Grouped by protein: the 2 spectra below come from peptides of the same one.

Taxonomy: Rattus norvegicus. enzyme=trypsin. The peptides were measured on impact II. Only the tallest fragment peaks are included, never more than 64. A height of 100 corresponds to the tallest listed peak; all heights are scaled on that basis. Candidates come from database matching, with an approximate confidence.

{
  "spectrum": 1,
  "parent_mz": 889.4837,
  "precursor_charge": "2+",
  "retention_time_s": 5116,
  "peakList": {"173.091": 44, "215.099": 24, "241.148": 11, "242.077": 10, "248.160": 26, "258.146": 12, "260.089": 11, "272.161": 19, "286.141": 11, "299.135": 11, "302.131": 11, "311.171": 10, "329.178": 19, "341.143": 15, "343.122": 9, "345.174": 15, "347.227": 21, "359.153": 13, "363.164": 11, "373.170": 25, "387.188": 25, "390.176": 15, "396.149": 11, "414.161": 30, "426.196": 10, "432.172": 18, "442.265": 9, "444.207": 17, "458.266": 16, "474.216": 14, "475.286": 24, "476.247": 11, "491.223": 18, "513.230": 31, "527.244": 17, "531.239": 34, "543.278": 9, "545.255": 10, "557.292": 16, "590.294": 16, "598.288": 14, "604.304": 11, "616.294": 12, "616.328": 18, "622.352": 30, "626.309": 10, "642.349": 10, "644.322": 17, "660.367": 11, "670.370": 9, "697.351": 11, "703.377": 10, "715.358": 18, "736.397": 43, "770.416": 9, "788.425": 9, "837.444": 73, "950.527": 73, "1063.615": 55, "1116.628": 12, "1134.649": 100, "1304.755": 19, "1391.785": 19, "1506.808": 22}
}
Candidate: TAVDSGIALLTNFQVTK
ID confidence: 99%
Fragment ions: 173.09 b2+, 242.08 int DSG-H2O, 248.16 y2+, 258.15 int SGI, 260.09 int DSG, 272.16 b3+, 286.14 int AVD, 311.17 int LTN-H2O, 329.18 int LTN, 347.23 y3+, 359.15 int VDSG, 363.16 int TNF, 373.17 int AVDS, 387.19 b4+, 390.18 int NFQ, 442.27 int LLTN, 458.27 y4-NH3+, 474.22 b5+, 475.29 y4+, 476.25 int LTNF, 491.22 int TNFQ, 513.23 b6-H2O+, 531.24 b6+, 616.33 a7+, 622.35 y5+, 626.31 b7-H2O+, 644.32 b7+, 697.35 b8-H2O+, 715.36 b8+, 736.40 y6+, 837.44 y7+, 950.53 y8+, 1063.62 y9+, 1116.63 y10-H2O+, 1134.65 y10+, 1304.76 y12+, 1391.79 y13+, 1506.81 y14+

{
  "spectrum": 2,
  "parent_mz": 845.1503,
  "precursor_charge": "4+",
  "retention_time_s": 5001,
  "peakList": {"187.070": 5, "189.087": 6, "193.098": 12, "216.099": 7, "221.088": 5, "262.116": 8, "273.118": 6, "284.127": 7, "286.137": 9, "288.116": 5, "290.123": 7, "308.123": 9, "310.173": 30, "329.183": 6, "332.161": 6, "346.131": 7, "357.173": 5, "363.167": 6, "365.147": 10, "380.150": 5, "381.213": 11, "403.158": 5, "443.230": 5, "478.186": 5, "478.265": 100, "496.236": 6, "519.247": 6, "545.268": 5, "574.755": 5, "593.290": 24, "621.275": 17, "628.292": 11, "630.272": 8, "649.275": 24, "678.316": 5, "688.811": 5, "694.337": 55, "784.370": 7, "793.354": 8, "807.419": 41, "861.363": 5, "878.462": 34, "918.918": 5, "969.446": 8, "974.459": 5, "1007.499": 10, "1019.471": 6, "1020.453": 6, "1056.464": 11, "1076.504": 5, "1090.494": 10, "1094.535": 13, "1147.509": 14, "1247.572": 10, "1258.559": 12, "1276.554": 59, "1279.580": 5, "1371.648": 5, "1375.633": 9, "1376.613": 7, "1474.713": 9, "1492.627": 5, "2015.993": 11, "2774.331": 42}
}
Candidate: GYSFGHPSSVAGEVVFNTGLGGYSEALTDPAYK
ID confidence: 99%
Fragment ions: 187.07 int GE, 193.10 a2+, 216.10 int NT, 221.09 b2+, 262.12 int FN, 273.12 int NTG, 286.14 int GEV, 288.12 int SEA, 308.12 b3+, 310.17 y2+, 329.18 int TGLG, 332.16 int PAY, 357.17 int VAGE, 363.17 int FNT, 365.15 int GGYS, 381.21 y3+, 478.27 y4+, 593.29 y5+, 621.28 a6+, 649.28 b6+, 694.34 y6+, 807.42 y7+, 878.46 y8+, 918.92 b18++, 1007.50 y9+, 1019.47 b10+, 1076.50 y10-H2O+, 1090.49 b11+, 1094.54 y10+, 1147.51 b12+, 1258.56 b13-H2O+, 1276.55 b13+, 1371.65 y13+, 1375.63 b14+, 1474.71 b15+

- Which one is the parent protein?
  Carbamoyl-phosphate synthase [ammonia], mitochondrial (Cps1, P07756).

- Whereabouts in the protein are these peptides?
  GYSFGHPSSVAGEVVFNTGLGGYSEALTDPAYK (58-90), TAVDSGIALLTNFQVTK (1455-1471).

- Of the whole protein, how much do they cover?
  3% of the protein: 50 of 1500 residues.